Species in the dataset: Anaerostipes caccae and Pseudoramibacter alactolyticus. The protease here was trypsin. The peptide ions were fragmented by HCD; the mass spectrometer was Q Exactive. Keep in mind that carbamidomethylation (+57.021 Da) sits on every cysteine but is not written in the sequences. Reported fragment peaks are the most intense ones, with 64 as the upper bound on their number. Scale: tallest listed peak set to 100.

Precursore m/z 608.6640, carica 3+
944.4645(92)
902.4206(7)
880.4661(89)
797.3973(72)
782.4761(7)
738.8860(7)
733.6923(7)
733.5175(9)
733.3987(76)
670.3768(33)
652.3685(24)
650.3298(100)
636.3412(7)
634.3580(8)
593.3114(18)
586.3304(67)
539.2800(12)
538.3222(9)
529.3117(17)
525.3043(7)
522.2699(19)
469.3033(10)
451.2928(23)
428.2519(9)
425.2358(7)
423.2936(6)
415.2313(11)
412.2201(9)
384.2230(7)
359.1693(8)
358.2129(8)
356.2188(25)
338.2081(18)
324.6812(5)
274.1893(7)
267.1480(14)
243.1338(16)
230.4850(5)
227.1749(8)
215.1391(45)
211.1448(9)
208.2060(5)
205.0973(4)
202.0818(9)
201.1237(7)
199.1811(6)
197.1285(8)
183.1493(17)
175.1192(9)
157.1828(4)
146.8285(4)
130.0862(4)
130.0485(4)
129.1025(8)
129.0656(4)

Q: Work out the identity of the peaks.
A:
- y1 +R, 175.12
- y2 +V, 274.19
- y4 +TM(ox), 522.27
- y5 +A, 593.31
- y6 +G, 650.33
- y7 +F, 797.40
- y8 +F, 944.46
- b2 +EI, 243.13
- b3 +L, 356.22
- b4 +L, 469.30
- b6 +SN, 670.38
- y5-CH4SO, 529.31
- y6-CH4SO, 586.33
- y7-CH4SO, 733.40
- y8-CH4SO, 880.47
- b3-H2O, 338.21
- b4-H2O, 451.29
- b5-H2O, 538.32
- b6-H2O, 652.37
- a2, 215.14
- int(GA), 129.07
- int(PL-CO), 183.15
- int(IL-CO), 199.18
- int(LS), 201.12
- int(SN), 202.08
- int(FG), 205.10
- int(PL), 211.14
- int(IL), 227.17
- int(PLF), 358.21
- int(LSNP), 412.22
- int(LLSN), 428.25

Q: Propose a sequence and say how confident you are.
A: {"EILLSNPLFFGATM(ox)VR": "99%"}